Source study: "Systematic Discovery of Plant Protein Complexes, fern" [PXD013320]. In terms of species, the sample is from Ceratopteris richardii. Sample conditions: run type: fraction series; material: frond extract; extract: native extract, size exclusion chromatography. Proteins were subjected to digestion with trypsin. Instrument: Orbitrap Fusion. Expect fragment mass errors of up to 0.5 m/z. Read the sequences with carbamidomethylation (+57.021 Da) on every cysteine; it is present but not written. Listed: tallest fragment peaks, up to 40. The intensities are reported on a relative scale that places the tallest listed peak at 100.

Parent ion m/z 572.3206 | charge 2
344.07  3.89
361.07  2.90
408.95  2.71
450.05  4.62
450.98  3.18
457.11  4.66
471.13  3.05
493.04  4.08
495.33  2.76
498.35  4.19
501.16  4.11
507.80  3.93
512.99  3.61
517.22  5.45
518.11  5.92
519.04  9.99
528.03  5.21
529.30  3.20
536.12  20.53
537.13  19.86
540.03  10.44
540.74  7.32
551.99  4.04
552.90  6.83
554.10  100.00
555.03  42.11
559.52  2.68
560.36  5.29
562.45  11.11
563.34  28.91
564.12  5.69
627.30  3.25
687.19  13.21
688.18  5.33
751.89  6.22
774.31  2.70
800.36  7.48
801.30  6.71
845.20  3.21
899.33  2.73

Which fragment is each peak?
y2: 361.07
y4: 517.22
y6: 687.19
y7: 800.36
y8: 899.33
b4: 457.11
b6: 627.30
precursor-18^2: 563.34
y6+i: 688.18

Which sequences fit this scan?
1) M(ox)PVLGLGVWR (prob. 99%)

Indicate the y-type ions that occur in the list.
y2, y4, y6, y7 and y8.

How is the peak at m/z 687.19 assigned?
m/z 687.19 is identified as y6, representing the last 6 residues (GLGVWR), charge 1+.

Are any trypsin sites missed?
No missed cleavages.